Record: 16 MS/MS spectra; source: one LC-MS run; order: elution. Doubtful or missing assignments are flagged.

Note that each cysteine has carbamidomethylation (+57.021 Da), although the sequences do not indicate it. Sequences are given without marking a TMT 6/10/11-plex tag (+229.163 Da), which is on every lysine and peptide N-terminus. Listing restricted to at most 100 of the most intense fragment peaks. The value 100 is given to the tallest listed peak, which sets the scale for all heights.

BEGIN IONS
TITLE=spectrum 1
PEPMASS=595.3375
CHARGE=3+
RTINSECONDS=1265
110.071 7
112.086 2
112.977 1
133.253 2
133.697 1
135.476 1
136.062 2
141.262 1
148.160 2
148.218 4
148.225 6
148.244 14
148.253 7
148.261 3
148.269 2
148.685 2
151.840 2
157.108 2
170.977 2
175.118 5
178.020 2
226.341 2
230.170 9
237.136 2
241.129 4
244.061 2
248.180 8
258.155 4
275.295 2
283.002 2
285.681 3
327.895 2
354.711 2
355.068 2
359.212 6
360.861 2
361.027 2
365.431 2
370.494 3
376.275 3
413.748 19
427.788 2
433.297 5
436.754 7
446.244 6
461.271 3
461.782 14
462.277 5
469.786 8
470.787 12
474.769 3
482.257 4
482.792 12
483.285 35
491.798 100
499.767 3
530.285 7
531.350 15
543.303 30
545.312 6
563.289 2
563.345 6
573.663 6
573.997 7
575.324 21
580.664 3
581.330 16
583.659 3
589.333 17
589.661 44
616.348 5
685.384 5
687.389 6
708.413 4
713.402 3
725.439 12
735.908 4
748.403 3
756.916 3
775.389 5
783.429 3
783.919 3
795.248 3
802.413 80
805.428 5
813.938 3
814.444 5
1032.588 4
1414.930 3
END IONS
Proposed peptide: ESVAADTRPTVRPR (firm, 99%)
Cleavages seen: 9 of 13
Order not shown by the fragments: T7-R8, P9-R12
Assigned peaks: 175.118 is y1, 725.439 is y6, 491.798 is y8 2+, 713.402 is y13 2+, 359.212 is b1, 446.244 is b2, 545.312 is b3, 616.348 is b4, 687.389 is b5, 802.413 is b6, 530.285 is b8 2+, 756.916 is b12 2+, 157.108 is y1-H2O, 708.413 is y6-NH3, 354.711 is y6-NH3 2+, 482.792 is y8-H2O 2+, 483.285 is y8-NH3 2+, 748.403 is b12-NH3 2+, 589.333 is precursor-H2O 3+, 589.661 is precursor-NH3 3+, 258.155 is internal-TR, 112.086 is R-NH3 immonium, 230.170 is tag ion

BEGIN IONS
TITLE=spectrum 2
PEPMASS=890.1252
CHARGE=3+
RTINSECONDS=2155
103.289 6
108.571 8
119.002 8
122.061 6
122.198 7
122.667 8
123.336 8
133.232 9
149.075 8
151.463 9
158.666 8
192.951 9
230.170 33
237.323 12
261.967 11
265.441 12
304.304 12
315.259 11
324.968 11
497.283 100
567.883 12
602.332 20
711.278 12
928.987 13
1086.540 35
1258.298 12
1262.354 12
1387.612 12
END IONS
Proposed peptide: LSGDKPPGATGSSQDAEDPAGPR (tentative, 60%)
Assigned peaks: 497.283 is y5, 1387.612 is y14, 602.332 is b4, 928.987 is b15 2+, 1086.540 is b18 2+, 315.259 is a1, 230.170 is tag ion

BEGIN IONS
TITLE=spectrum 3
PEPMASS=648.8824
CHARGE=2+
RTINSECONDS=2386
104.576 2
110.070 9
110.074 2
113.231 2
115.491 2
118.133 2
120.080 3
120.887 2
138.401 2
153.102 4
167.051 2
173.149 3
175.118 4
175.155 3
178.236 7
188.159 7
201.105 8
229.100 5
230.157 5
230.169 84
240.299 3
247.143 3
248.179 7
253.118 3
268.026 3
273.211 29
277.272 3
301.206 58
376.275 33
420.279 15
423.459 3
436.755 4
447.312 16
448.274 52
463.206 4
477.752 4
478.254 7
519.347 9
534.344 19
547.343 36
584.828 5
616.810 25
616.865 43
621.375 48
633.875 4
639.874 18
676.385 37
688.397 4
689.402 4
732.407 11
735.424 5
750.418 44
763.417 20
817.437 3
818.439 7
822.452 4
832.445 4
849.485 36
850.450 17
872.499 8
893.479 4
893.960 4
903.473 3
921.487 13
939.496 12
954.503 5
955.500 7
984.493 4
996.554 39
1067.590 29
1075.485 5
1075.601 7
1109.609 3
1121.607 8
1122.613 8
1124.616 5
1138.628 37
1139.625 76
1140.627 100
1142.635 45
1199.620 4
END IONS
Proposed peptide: AFVESSAK (firm, 99%)
Cleavages seen: 7 of 7
Order not shown by the fragments: none
Assigned peaks: 376.275 is y1, 447.312 is y2, 534.344 is y3, 621.375 is y4, 750.418 is y5, 849.485 is y6, 996.554 is y7, 301.206 is b1, 448.274 is b2, 547.343 is b3, 676.385 is b4, 763.417 is b5, 850.450 is b6, 921.487 is b7, 732.407 is y5-H2O, 832.445 is b6-H2O, 903.473 is b7-H2O, 273.211 is a1, 420.279 is a2, 519.347 is a3, 735.424 is a5, 822.452 is a6, 639.874 is precursor-H2O 2+, 247.143 is internal-FV, 120.080 is F immonium, 230.169 is tag ion

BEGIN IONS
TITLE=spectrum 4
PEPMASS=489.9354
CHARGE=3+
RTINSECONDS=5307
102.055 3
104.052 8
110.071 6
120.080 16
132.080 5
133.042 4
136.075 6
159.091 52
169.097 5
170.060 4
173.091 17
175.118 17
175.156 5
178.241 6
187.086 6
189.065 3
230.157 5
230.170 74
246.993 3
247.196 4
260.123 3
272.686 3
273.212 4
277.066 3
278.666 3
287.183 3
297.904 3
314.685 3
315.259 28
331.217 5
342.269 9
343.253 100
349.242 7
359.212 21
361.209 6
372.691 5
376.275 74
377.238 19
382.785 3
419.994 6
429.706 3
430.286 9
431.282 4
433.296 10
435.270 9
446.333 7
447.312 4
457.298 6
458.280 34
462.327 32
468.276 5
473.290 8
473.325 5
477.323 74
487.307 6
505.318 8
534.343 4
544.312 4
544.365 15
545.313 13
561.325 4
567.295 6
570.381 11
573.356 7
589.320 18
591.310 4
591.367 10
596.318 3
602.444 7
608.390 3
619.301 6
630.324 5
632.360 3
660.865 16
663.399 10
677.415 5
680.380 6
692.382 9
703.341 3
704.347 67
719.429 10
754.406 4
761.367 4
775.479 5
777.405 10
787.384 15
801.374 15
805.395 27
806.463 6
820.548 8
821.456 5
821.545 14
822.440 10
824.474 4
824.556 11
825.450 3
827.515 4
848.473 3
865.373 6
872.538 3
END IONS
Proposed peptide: EVMDTWTK (firm, 99%)
Cleavages seen: 7 of 7
Order not shown by the fragments: none
Assigned peaks: 376.275 is y1, 477.323 is y2, 663.399 is y3, 359.212 is b1, 458.280 is b2, 589.320 is b3, 704.347 is b4, 805.395 is b5, 230.157 is y2-H2O 2+, 787.384 is b5-H2O, 331.217 is a1, 430.286 is a2, 561.325 is a3, 777.405 is a5, 102.055 is E immonium, 104.052 is M immonium, 159.091 is W immonium, 230.170 is tag ion

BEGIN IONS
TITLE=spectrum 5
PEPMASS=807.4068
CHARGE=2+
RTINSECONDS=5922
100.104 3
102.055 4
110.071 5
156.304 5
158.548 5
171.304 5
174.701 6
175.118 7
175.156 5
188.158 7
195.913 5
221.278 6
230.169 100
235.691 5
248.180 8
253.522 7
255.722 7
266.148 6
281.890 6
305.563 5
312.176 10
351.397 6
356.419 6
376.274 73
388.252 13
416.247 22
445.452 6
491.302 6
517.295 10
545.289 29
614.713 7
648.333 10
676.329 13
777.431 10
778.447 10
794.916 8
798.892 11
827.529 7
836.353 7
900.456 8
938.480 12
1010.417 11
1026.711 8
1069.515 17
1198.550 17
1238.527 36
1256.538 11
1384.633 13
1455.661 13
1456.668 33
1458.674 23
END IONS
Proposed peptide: WEMCSSIDK (firm, 99%)
Cleavages seen: 7 of 8
Order not shown by the fragments: none
Assigned peaks: 376.274 is y1, 491.302 is y2, 778.447 is y5, 938.480 is y6, 1069.515 is y7, 1198.550 is y8, 416.247 is b1, 545.289 is b2, 676.329 is b3, 836.353 is b4, 1010.417 is b6, 1238.527 is b8, 388.252 is a1, 517.295 is a2, 648.333 is a3, 798.892 is precursor-NH3 2+, 102.055 is E immonium, 230.169 is tag ion

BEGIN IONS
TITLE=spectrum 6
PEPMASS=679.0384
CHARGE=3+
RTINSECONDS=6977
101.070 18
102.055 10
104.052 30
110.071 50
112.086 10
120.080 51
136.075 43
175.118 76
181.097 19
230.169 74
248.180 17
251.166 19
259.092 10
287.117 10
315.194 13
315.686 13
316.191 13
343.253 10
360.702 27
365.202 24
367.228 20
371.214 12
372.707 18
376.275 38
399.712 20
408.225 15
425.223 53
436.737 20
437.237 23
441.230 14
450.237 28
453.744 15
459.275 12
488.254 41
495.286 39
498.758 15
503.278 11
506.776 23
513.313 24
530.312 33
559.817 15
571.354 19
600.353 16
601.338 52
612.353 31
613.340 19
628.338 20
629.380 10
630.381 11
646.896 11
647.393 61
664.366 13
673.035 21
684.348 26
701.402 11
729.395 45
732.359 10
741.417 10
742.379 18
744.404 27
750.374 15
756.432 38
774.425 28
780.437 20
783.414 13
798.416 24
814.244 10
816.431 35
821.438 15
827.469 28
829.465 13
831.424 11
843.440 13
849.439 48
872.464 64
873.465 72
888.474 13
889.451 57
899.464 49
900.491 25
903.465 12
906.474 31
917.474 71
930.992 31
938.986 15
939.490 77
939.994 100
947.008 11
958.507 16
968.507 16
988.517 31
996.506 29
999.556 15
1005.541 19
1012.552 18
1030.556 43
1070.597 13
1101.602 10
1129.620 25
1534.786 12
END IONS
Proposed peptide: EELQSTLVFEEIGRR (firm, 99%)
Cleavages seen: 10 of 14
Order not shown by the fragments: E1-E2, F9-E10, I12-R14
Assigned peaks: 175.118 is y1, 251.166 is y4 2+, 315.686 is y5 2+, 906.474 is y7, 453.744 is y7 2+, 1005.541 is y8, 503.278 is y8 2+, 559.817 is y9 2+, 774.425 is y13 2+, 488.254 is b2, 601.338 is b3, 729.395 is b4, 816.431 is b5, 917.474 is b6, 1030.556 is b7, 1129.620 is b8, 1534.786 is b11, 930.992 is b14 2+, 371.214 is y3-NH3, 612.353 is y5-H2O, 613.340 is y5-NH3, 742.379 is y6-NH3, 888.474 is y7-H2O, 889.451 is y7-NH3, 988.517 is y8-NH3, 1101.602 is y9-NH3, 798.416 is b5-H2O, 899.464 is b6-H2O, 1012.552 is b7-H2O, 701.402 is a4, 673.035 is precursor-H2O 3+, 101.070 is Q immonium, 102.055 is E immonium, 112.086 is R-NH3 immonium, 120.080 is F immonium, 230.169 is tag ion

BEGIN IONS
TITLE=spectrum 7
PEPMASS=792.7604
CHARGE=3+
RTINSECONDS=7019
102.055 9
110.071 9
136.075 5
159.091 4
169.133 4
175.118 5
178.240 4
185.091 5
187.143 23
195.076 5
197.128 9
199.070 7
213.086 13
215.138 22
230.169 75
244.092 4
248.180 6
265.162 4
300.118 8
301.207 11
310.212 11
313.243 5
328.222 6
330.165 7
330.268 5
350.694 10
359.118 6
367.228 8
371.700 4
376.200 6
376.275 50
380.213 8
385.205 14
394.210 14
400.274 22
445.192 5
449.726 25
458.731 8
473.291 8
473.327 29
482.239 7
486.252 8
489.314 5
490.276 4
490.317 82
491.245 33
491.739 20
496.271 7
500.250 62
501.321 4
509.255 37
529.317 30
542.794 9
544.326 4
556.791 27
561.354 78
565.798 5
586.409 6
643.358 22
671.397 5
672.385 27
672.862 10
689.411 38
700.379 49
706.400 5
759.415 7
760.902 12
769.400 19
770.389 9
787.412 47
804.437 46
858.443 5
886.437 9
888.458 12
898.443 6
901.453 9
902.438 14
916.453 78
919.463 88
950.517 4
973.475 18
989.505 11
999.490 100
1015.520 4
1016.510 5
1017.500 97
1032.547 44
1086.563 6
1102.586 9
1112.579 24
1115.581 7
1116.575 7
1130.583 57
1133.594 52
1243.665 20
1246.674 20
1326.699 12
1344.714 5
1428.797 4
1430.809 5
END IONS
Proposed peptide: AVENGSETLLTLDDQANK (firm, 99%)
Cleavages seen: 17 of 17
Order not shown by the fragments: none
Assigned peaks: 376.275 is y1, 490.317 is y2, 561.354 is y3, 689.411 is y4, 804.437 is y5, 919.463 is y6, 1032.547 is y7, 1133.594 is y8, 1246.674 is y9, 301.207 is b1, 400.274 is b2, 529.317 is b3, 643.358 is b4, 700.379 is b5, 787.412 is b6, 916.453 is b7, 1017.500 is b8, 1130.583 is b9, 1243.665 is b10, 1344.714 is b11, 473.291 is y2-NH3, 544.326 is y3-NH3, 671.397 is y4-H2O, 672.385 is y4-NH3, 394.210 is y5-NH3 2+, 901.453 is y6-H2O, 902.438 is y6-NH3, 1015.520 is y7-NH3, 1115.581 is y8-H2O, 1116.575 is y8-NH3, 858.443 is y14-H2O 2+, 769.400 is b6-H2O, 770.389 is b6-NH3, 898.443 is b7-H2O, 999.490 is b8-H2O, 1112.579 is b9-H2O, 1326.699 is b11-H2O, 501.321 is a3, 759.415 is a6, 888.458 is a7, 989.505 is a8, 1102.586 is a9, 187.143 is internal-TL-CO, 197.128 is internal-TL-H2O, 215.138 is internal-TL, 244.092 is internal-EN, 310.212 is internal-TLL-H2O, 328.222 is internal-TLL, 330.165 is internal-TLD, 359.118 is internal-DDQ, 445.192 is internal-TLDD, 102.055 is E immonium, 230.169 is tag ion

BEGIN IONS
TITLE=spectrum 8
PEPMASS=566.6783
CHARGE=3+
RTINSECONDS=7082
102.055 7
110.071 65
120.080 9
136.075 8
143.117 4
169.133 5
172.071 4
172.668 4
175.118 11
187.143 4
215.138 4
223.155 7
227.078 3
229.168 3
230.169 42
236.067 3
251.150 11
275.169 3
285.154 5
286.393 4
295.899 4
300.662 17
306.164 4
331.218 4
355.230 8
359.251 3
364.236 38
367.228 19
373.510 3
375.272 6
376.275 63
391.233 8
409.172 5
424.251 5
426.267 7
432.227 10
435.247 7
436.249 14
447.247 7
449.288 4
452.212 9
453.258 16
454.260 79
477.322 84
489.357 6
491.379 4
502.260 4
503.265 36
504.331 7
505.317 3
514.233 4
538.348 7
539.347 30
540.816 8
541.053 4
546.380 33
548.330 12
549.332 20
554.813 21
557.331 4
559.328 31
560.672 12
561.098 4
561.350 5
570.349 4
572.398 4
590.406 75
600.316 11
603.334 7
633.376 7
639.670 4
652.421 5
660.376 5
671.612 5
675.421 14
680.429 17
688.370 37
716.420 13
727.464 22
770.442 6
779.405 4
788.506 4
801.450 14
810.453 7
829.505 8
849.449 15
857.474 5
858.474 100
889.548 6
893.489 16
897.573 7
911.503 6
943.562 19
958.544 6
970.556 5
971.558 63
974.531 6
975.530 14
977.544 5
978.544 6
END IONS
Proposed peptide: TLDELGIHLTK (firm, 99%)
Cleavages seen: 9 of 10
Order not shown by the fragments: L2-D3
Assigned peaks: 376.275 is y1, 477.322 is y2, 590.406 is y3, 727.464 is y4, 364.236 is y4 2+, 897.573 is y6, 449.288 is y6 2+, 570.349 is y8 2+, 331.218 is b1, 559.328 is b3, 688.370 is b4, 801.450 is b5, 858.474 is b6, 971.558 is b7, 554.813 is b8 2+, 359.251 is y1-NH3, 572.398 is y3-H2O, 355.230 is y4-H2O 2+, 561.350 is y8-H2O 2+, 660.376 is a4, 943.562 is a7, 560.672 is precursor-H2O 3+, 187.143 is internal-LT-CO, 215.138 is internal-LT, 223.155 is internal-IH-CO, 251.150 is internal-IH, 102.055 is E immonium, 110.071 is H immonium, 230.169 is tag ion

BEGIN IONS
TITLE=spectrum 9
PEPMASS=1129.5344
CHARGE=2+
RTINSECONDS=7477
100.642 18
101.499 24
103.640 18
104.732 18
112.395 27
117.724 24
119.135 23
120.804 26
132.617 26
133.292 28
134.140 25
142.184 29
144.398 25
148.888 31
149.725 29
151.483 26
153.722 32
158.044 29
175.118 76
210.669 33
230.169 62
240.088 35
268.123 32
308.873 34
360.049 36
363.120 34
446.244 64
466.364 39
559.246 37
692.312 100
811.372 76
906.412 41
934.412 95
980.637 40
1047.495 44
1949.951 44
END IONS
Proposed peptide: TDMDNQIVVSDYVQMDR (good, 90%)
Cleavages seen: 6 of 16
Order not shown by the fragments: T1-D2, M3-D4, N5-Q6, V8-D11, Y12-D16
Assigned peaks: 175.118 is y1, 811.372 is y6, 446.244 is b2, 692.312 is b4, 934.412 is b6, 1047.495 is b7, 906.412 is a6, 230.169 is tag ion

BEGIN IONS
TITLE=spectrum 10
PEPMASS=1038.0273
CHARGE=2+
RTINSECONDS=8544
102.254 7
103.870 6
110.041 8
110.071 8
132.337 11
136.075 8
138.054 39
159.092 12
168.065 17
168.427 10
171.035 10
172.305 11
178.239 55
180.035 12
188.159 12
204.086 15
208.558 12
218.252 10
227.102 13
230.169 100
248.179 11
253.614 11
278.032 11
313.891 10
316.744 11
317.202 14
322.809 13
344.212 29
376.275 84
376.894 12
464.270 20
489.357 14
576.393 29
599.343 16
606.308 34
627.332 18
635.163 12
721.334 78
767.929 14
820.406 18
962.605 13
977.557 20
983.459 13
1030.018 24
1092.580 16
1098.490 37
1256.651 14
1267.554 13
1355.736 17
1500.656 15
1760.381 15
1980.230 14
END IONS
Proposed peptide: NFDDVYDSWQSIK (firm, 99%)
Cleavages seen: 9 of 12
Order not shown by the fragments: F2-D3, S8-Q10
Assigned peaks: 376.275 is y1, 489.357 is y2, 576.393 is y3, 977.557 is y6, 1092.580 is y7, 344.212 is b1, 606.308 is b3, 721.334 is b4, 820.406 is b5, 983.459 is b6, 1098.490 is b7, 136.075 is Y immonium, 159.092 is W immonium, 230.169 is tag ion

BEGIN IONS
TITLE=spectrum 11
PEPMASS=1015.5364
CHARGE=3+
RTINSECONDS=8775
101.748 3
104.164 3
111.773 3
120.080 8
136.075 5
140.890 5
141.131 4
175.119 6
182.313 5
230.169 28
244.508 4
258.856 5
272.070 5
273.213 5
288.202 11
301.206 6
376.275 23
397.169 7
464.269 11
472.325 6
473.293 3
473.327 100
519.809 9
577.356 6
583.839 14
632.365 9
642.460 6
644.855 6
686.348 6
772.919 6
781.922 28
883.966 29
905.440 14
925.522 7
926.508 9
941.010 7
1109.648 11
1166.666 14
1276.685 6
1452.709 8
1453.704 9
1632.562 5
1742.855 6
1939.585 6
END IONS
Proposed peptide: ERIPEALAGPPSDFGLFLSDDDPK (good, 90%)
Cleavages seen: 10 of 23
Order not shown by the fragments: E1-A6, P11-D13, F14-G15, L16-L18, S19-D22
Assigned peaks: 376.275 is y1, 473.327 is y2, 905.440 is y6, 925.522 is b6, 519.809 is b7 2+, 1109.648 is b8, 1166.666 is b9, 583.839 is b9 2+, 632.365 is b10 2+, 781.922 is b13 2+, 883.966 is b15 2+, 686.348 is y4-NH3, 772.919 is b13-H2O 2+, 397.169 is internal-PPSD, 120.080 is F immonium, 230.169 is tag ion

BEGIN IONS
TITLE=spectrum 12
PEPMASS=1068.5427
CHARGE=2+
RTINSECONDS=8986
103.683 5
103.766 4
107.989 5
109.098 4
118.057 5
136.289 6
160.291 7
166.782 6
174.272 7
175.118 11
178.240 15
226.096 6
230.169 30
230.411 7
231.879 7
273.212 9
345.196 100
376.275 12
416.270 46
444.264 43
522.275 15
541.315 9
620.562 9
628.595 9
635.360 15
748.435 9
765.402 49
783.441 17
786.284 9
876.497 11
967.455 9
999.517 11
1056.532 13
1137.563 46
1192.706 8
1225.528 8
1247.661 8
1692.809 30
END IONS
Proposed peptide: DVPLETDGLSDWLYQR (firm, 99%)
Cleavages seen: 9 of 15
Order not shown by the fragments: L4-E5, T6-D7, S10-D11, W12-Q15
Assigned peaks: 175.118 is y1, 765.402 is y5, 967.455 is y7, 1137.563 is y9, 1692.809 is y14, 345.196 is b1, 444.264 is b2, 541.315 is b3, 783.441 is b5, 999.517 is b7, 1056.532 is b8, 416.270 is a2, 230.169 is tag ion

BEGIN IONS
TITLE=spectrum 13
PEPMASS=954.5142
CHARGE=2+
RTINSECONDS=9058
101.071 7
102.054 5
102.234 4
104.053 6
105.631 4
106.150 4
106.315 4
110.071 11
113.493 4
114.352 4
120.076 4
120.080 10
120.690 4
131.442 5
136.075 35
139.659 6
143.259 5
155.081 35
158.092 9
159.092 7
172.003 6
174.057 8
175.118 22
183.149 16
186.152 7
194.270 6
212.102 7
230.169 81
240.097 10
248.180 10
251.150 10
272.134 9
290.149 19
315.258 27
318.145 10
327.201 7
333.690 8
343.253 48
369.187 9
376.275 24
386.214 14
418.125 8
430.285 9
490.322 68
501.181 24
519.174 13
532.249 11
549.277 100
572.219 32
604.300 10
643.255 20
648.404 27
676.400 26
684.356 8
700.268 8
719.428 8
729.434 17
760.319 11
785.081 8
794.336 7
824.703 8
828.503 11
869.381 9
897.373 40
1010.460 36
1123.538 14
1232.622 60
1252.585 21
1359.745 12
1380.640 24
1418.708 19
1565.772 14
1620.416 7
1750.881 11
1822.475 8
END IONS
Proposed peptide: IFWPSGITIDYPNR (good, 90%)
Cleavages seen: 6 of 13
Order not shown by the fragments: P4-D10, P12-N13
Assigned peaks: 175.118 is y1, 386.214 is y3, 549.277 is y4, 1232.622 is y11, 1418.708 is y12, 1565.772 is y13, 343.253 is b1, 490.322 is b2, 676.400 is b3, 1359.745 is b10, 158.092 is y1-NH3, 272.134 is y2-NH3, 369.187 is y3-NH3, 532.249 is y4-NH3, 315.258 is a1, 648.404 is a3, 212.102 is internal-PN, 120.080 is F immonium, 136.075 is Y immonium, 159.092 is W immonium, 230.169 is tag ion

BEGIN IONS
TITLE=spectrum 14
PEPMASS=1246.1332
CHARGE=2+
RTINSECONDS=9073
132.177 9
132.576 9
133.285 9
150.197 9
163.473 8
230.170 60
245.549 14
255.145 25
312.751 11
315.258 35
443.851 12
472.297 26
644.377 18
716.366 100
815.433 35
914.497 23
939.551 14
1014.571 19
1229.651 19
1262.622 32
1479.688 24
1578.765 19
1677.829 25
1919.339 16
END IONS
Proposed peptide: IEEDVVVTDSGMELLTCVPR (good, 90%)
Cleavages seen: 5 of 19
Order not shown by the fragments: I1-E2, E3-D4, V7-D9, S10-R20
Assigned peaks: 1262.622 is y11, 472.297 is b2, 716.366 is b4, 815.433 is b5, 914.497 is b6, 1229.651 is b9, 255.145 is y2-NH3, 315.258 is a1, 230.170 is tag ion

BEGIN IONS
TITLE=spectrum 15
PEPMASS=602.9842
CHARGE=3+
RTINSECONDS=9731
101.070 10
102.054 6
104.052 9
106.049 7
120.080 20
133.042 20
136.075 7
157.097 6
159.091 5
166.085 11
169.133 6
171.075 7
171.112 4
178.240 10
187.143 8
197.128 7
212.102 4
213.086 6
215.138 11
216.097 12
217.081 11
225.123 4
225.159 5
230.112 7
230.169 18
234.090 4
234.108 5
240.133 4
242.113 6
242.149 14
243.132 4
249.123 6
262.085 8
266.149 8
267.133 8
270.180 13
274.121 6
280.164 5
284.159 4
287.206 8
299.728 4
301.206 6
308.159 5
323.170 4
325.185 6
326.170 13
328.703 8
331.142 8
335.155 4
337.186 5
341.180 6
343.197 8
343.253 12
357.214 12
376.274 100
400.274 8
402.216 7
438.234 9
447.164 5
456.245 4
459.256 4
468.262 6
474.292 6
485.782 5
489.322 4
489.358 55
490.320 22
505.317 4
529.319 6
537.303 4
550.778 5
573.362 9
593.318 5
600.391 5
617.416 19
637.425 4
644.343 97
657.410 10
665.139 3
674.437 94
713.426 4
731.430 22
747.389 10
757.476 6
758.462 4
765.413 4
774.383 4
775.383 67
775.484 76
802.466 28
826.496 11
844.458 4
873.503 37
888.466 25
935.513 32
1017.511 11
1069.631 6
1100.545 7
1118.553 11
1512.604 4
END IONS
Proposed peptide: AVEDMLETLQITQS (firm, 99%)
Cleavages seen: 11 of 13
Order not shown by the fragments: L9-I11
Assigned peaks: 106.049 is y1, 234.108 is y2, 335.155 is y3, 301.206 is b1, 400.274 is b2, 529.319 is b3, 644.343 is b4, 775.383 is b5, 888.466 is b6, 1017.511 is b7, 1118.553 is b8, 216.097 is y2-H2O, 217.081 is y2-NH3, 1100.545 is b8-H2O, 747.389 is a5, 325.185 is internal-TLQ-H2O, 343.197 is internal-TLQ, 101.070 is Q immonium, 102.054 is E immonium, 104.052 is M immonium, 230.169 is tag ion

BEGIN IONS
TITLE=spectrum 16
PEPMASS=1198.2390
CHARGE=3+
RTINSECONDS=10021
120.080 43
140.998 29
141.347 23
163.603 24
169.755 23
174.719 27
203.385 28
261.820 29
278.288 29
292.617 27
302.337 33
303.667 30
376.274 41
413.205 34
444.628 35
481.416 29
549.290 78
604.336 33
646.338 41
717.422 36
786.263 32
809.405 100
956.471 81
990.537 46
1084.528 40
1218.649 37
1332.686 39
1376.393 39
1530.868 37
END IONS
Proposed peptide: TSMPYFQMSPIDSSICWNDLSWLQSITR (good, 90%)
Cleavages seen: 10 of 27
Order not shown by the fragments: T1-M3, M8-W17, D19-L20, S21-W22, Q24-R28
Assigned peaks: 604.336 is y5, 717.422 is y6, 990.537 is y8, 1218.649 is y10, 1332.686 is y11, 549.290 is b3, 646.338 is b4, 809.405 is b5, 956.471 is b6, 1084.528 is b7, 413.205 is internal-SPID, 120.080 is F immonium

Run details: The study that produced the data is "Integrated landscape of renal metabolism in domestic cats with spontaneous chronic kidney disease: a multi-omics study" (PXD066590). Sample: Felis catus. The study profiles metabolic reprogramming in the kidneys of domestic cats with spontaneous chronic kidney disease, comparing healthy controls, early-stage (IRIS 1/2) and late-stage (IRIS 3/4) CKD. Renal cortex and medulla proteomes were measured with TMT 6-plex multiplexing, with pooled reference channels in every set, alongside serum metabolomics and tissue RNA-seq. Experimental condition: material: kidney cortex. The proteins underwent trypsin digestion. The data come from Orbitrap Fusion Lumos.